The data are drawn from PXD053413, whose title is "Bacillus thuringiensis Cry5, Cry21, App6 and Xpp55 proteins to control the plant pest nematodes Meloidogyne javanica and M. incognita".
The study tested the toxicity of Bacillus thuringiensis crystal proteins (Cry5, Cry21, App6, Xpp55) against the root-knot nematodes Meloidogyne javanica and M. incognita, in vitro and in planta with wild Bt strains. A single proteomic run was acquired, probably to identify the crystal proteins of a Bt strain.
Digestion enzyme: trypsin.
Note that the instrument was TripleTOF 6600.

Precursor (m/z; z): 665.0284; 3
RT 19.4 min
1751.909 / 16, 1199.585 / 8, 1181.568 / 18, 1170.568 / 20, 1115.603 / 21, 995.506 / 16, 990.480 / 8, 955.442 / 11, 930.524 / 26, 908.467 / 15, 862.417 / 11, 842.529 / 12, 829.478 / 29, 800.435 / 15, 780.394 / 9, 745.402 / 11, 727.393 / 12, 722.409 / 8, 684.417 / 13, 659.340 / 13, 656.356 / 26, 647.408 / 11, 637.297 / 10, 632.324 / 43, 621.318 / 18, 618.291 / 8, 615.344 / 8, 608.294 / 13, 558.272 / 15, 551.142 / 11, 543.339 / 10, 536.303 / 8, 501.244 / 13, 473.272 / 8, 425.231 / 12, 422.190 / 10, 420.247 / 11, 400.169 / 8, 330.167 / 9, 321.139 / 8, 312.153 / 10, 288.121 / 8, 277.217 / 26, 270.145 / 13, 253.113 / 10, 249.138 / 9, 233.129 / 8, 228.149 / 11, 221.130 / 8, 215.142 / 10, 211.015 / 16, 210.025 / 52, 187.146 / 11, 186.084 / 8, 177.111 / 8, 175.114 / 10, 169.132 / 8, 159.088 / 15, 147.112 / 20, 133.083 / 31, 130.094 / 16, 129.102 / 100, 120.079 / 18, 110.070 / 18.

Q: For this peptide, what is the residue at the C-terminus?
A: K, that is, lysine.

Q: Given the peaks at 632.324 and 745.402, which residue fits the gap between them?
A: The spacing comes out at 113.078. That corresponds to leucine or isoleucine (L/I), residue mass 113.084.

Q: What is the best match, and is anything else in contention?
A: KIESIIKGESYIPDVSSK
Match probability: 90%

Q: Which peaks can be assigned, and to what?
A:
129.102: y1-H2O
632.324: y6
147.112: y1
1181.568: y11
995.506: y9
1751.909: y16
908.467: y8
684.417: b6
727.393: y7-H2O
420.247: y4
745.402: y7
177.111: b3-H2O^2

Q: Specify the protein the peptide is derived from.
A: Nucleotide sugar dehydrogenase (CN398_23715, A0A9X7P878), residues 39 to 56; the same sequence is also encoded elsewhere (other genes: 12).

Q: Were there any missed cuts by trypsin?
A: The enzyme failed to cut after K1 and K7, giving a count of 2.

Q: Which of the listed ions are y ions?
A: y1, y4, y6, y7, y8, y9, y11 and y16.

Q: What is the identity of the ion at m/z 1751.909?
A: Assignment for m/z 1751.909: y16, i.e. the last 16 residues (ESIIKGESYIPDVSSK), charge 1+.